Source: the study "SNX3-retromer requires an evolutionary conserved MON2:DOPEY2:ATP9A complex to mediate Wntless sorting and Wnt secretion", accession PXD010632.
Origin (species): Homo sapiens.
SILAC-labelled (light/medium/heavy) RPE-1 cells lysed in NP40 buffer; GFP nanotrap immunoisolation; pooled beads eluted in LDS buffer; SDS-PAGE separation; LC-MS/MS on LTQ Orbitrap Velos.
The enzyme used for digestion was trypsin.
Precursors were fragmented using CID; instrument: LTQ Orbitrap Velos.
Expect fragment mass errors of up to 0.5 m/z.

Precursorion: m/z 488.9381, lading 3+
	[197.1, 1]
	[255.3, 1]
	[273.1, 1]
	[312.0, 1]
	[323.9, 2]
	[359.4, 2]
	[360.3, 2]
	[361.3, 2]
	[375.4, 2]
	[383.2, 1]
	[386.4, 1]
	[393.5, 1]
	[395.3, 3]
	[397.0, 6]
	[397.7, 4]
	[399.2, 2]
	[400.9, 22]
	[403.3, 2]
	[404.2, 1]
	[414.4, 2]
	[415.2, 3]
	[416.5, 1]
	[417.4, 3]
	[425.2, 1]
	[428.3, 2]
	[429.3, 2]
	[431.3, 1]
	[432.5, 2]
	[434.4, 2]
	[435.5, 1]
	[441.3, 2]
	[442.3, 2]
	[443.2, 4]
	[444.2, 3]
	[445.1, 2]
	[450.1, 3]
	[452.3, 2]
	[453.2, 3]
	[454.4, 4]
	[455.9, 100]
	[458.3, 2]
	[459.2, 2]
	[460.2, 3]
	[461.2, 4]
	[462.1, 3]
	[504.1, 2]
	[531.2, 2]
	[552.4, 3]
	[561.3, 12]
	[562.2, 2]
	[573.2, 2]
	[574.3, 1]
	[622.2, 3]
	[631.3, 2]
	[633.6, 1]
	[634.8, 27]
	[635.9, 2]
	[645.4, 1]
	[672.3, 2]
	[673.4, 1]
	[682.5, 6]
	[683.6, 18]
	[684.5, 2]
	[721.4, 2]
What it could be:
1. VPFNVDFDK(+8)LPR(+10), 99%
Modified residues: a heavy SILAC label on K9 and a heavy SILAC label on R12
Theoretical neutral mass: 1463.7892 Da
Error: +2.3 ppm
Explained intensity: 53%
Bonds covered: 5 of 11
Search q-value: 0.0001
From protein: E3 ubiquitin-protein ligase RNF213 (RNF213, Q63HN8)
Measured neutral mass: 1463.792 Da
Residues whose order the peaks leave open: N4-D8, L10-R12
Fragment annotation: y3 395.3, y11(3+) 455.9, y4 531.2, y9(2+) 561.3, y10(2+) 634.8, y11(2+) 683.6